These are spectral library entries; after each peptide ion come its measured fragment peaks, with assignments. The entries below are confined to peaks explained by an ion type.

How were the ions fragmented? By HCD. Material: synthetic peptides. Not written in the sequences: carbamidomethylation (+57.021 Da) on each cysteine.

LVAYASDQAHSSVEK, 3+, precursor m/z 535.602
	136.076:0.02 "immonium Y"
	147.113:0.02 "y1"
	185.165:0.46 "a2"
	201.123:0.01 "int. VE-CO"
	207.113:0.06 "int. AY-CO"
	213.160:0.25 "b2"
	229.118:0.03 "int. VE"
	235.108:0.06 "int. AY"
	276.156:0.02 "y2"
	284.197:0.06 "b3"
	306.144:0.03 "int. AYA"
	500.738:0.01 "y9++"
	501.237:0.01 "y9++ isotope"
	544.254:0.09 "y10++"
	549.290:0.03 "y5"
	570.770:0.01 "y11-H2O++"
	579.773:0.22 "y11++"
	652.298:0.02 "y12-H2O++"
	661.305:0.23 "y12++"
	686.348:0.03 "y6"
	687.818:0.06 "y13-H2O++"
	688.319:0.06 "y13-H2O++ isotope"
	696.823:1.00 "y13++"
	746.357:0.09 "y14++"
	757.385:0.02 "y7"
	885.441:0.02 "y8"
	1000.465:0.02 "y9"
	1087.502:0.04 "y10"
	1158.537:0.04 "y11"
Estimated probability: 0.99

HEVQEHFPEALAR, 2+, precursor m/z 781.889
	102.055:0.06 "immonium E"
	110.071:0.53 "immonium H"
	120.080:0.17 "immonium F"
	175.118:0.27 "y1"
	228.132:0.18 "int. VQ"
	239.113:0.41 "a2"
	249.095:0.28 "b2-H2O"
	267.109:0.95 "b2"
	348.165:0.38 "b3-H2O"
	366.176:0.26 "b3"
	494.234:0.24 "b4"
	623.281:0.24 "b5"
	648.836:0.29 "y11++"
	656.371:1.00 "y6"
	713.362:0.26 "y12++"
	760.327:0.31 "b6"
	772.877:0.27 "precursor-H2O++"
	773.373:0.32 "precursor-NH3++"
	803.439:0.59 "y7"
	907.400:0.32 "b7"
	940.498:0.78 "y8"
	1069.543:0.43 "y9"
	1197.596:0.58 "y10"
	1296.671:0.59 "y11"
Estimated probability: 0.99